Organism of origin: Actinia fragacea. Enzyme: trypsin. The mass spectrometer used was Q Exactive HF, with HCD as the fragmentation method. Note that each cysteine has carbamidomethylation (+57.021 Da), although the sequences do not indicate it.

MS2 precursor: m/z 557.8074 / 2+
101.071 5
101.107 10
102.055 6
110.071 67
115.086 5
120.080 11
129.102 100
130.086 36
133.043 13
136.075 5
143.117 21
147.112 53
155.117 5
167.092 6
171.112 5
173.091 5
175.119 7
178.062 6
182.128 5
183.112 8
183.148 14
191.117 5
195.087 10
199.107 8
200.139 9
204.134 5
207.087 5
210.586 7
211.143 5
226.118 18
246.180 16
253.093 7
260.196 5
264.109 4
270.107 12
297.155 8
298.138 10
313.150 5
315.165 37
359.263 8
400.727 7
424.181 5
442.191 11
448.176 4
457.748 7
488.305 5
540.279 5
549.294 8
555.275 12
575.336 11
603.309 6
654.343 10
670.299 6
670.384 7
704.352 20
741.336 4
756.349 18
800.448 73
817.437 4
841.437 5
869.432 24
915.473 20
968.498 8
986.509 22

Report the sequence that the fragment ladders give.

The neutral mass of the precursor (m/z 557.8074, 2+) is 1113.600 Da.

In the y series, reading runs from the C-terminus and begins at water plus a proton (19.018):
y1 147.112: +128.094 = K
y2 246.180: +99.068 = V
y3 359.263: +113.083 = L/I
y4 488.305: +129.042 = E
y5 575.336: +87.031 = S
y7 800.448: +225.112 = a gap that fits P + Q (order open)
y8 915.473: +115.025 = D
y9 986.509: +71.036 = A
From the last y ion up to MH+: 128.10 = K

From a start of one proton (1.007), the b ions read from the N-terminal end:
b2 200.139: +199.132 = a gap that fits A + K (order open)
b3 315.165: +115.026 = D
b5 540.279: +225.114 = a gap that fits P + Q (order open)
b7 756.349: +216.070 = a gap that fits D + T, or E + S (order open)
b8 869.432: +113.083 = L/I
b9 968.498: +99.066 = V
MH+ minus water minus the last b ion: 128.10 = K

These steps get as far as KAD[225.114]SELVK, leaving the gaps open. L = Leu or Ile.

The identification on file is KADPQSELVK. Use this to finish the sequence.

225.114 = PQ (calculated 225.111)
The whole peptide comes to 1113.603 Da, against 1113.600 measured.

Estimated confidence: 99%
Fragment annotation: imm. Q 101.071, a1 101.107, imm. E 102.055, y1-H2O 129.102, y1-NH3 130.086, y1 147.112, b2-H2O 182.128, b2-NH3 183.112, b2 200.139, int. PQ 226.118, y2 246.180, b3-H2O 297.155, b3-NH3 298.138, int. PQS 313.150, b3 315.165, y3 359.263, y7²⁺ 400.727, int. PQSE 442.191, y4 488.305, b5 540.279, p-NH3²⁺ 549.294, int. PQSEL 555.275, y5 575.336, int. PQSELV 654.343, b7 756.349, y7 800.448, a8 841.437, b8 869.432, y8 915.473, b9 968.498, y9 986.509